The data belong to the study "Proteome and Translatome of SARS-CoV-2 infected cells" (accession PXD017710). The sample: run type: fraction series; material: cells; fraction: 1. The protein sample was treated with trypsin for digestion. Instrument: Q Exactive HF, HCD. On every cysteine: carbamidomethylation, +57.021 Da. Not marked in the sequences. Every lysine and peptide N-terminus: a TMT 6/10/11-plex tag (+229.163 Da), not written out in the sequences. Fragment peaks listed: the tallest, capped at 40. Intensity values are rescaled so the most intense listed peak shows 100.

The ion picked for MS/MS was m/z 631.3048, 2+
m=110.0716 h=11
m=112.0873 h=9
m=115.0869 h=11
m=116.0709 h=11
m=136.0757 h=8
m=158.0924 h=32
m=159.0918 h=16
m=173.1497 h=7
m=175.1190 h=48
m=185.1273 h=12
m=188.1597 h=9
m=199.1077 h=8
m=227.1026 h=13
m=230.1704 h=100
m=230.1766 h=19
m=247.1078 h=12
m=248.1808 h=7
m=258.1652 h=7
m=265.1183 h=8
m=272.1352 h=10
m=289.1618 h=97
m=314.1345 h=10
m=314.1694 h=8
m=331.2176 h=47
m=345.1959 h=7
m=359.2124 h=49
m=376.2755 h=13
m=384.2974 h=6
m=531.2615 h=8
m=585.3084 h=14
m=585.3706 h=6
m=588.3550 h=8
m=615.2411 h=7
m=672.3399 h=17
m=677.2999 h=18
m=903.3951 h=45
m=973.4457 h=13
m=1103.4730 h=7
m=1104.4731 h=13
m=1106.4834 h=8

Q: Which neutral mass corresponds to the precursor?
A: The calculation (m/z − 1.00728) × 2 returns 1260.595 Da.

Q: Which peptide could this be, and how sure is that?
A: {"EPESWDGGR": "99%"}

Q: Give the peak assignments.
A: 112.0873 (immonium R-NH3); 158.0924 (y1-NH3); 159.0918 (immonium W); 175.1190 (y1); 199.1077 (int. PE-CO); 227.1026 (int. PE); 230.1704 (intact tag); 272.1352 (y3-NH3); 289.1618 (y3); 314.1345 (int. PES); 331.2176 (a1); 359.2124 (b1); 585.3084 (b3); 615.2411 (int. PESWD); 672.3399 (b4); 677.2999 (y6); 903.3951 (y8); 973.4457 (b6)

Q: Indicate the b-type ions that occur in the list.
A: b1, b3, b4 and b6.

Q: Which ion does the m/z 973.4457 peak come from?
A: m/z 973.4457 represents b6, namely the first 6 residues (EPESWD), charge 1+.

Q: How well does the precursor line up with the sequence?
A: Referenced to the computed m/z of 631.3042, the error is +1.0 ppm.

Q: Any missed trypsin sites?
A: None were missed.